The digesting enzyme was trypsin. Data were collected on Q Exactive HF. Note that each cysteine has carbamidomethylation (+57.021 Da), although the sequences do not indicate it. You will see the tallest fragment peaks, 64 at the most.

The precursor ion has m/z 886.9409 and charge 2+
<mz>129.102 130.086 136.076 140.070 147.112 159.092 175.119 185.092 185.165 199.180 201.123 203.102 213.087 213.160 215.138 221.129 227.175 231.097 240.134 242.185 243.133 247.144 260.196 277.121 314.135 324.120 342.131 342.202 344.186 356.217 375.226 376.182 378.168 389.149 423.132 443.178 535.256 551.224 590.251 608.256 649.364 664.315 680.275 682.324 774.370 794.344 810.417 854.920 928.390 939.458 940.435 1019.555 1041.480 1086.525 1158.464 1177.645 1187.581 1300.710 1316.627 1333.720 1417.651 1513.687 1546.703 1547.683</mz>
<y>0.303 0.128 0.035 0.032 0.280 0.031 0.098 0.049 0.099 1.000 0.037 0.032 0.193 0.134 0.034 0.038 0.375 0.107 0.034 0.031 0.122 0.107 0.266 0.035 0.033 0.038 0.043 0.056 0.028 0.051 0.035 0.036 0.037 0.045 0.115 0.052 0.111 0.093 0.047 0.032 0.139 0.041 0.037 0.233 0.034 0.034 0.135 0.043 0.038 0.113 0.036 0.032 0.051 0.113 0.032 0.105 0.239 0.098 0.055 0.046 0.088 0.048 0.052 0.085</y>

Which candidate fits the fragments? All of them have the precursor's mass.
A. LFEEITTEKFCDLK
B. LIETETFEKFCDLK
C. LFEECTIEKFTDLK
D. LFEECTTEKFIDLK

Final answer: B, LIETETFEKFCDLK. The matched b and y ions number 8 for A, 15 for B, 4 for C and 4 for D.

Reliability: secure
Labelled peaks:
| m/z | ion |
|---|---|
| 129.102 | y1-H2O |
| 130.086 | y1-NH3 |
| 147.112 | y1 |
| 199.180 | a2 |
| 203.102 | internal-ET-CO |
| 213.087 | internal-ET-H2O |
| 215.138 | internal-IE-CO |
| 227.175 | b2 |
| 231.097 | internal-ET |
| 242.185 | y2-H2O |
| 243.133 | internal-IE |
| 260.196 | y2 |
| 356.217 | b3 |
| 375.226 | y3 |
| 378.168 | internal-ETF |
| 389.149 | internal-CDL |
| 423.132 | internal-FCD |
| 535.256 | y4 |
| 551.224 | internal-KFCD |
| 664.315 | y5-H2O |
| 682.324 | y5 |
| 810.417 | y6 |
| 939.458 | y7 |
| 1086.525 | y8 |
| 1187.581 | y9 |
| 1316.627 | y10 |
| 1417.651 | y11 |
| 1513.687 | b12 |
| 1546.703 | y12 |